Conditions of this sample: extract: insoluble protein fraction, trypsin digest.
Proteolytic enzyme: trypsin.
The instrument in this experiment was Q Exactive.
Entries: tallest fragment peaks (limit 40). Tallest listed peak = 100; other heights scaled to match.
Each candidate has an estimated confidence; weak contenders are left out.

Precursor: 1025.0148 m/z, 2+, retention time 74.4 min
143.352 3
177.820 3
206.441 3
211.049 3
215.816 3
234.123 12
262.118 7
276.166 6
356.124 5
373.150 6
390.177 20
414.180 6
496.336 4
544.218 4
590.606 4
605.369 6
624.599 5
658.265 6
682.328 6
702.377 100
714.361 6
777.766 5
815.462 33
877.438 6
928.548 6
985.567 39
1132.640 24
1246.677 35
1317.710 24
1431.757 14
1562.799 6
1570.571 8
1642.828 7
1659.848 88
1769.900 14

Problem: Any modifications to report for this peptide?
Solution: No, none to report.

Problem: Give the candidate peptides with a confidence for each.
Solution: {"NFQPMNANFGLLPSLETR": "confident, 99%"}

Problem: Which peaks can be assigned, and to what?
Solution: a2 at 234.123 | b2 at 262.118 | y2 at 276.166 | b3-NH3 at 373.150 | b3 at 390.177 | int PMNA at 414.180 | y6 at 702.377 | y7 at 815.462 | y8 at 928.548 | y9 at 985.567 | y10 at 1132.640 | y11 at 1246.677 | y12 at 1317.710 | y13 at 1431.757 | y14 at 1562.799 | y15-NH3 at 1642.828 | y15 at 1659.848 | y16-H2O at 1769.900